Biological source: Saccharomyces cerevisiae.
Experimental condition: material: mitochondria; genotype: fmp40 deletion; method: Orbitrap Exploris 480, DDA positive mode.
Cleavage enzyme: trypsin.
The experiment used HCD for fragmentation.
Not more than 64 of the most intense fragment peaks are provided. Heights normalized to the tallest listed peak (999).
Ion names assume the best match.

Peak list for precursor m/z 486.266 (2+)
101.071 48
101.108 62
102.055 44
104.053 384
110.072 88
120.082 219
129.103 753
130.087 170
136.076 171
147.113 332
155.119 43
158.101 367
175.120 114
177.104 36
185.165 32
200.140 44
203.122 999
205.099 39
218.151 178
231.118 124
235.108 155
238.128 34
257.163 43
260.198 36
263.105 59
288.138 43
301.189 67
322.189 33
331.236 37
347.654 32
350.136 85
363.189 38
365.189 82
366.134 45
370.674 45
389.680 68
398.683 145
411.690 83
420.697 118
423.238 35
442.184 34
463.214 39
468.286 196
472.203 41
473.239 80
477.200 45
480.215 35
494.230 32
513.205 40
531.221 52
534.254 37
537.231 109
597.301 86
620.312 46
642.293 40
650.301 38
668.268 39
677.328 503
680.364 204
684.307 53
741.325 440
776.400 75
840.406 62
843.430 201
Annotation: a1 (101.11) | immonium F (120.08) | y1-18 (129.10) | y1-17 (130.09) | immonium Y (136.08) | y1 (147.11) | y2-18 (200.14) | y2 (218.15) | y3 (331.24) | int. SDF (350.14) | int. YSD (366.13) | b4-17 (477.20) | b4 (494.23) | int. YSDF (513.21) | y6 (680.36) | y7 (843.43)
Candidates:
#1 KYSDFLAK: secure, 99%
Modifications: none
Formula: C46H70N10O13
Calculated mass: 970.5124 Da
Protein match: Altered inheritance of mitochondria protein 23, mitochondrial (AIM23, P47015)
Species: Saccharomyces cerevisiae
Order not shown by the fragments: S3-D4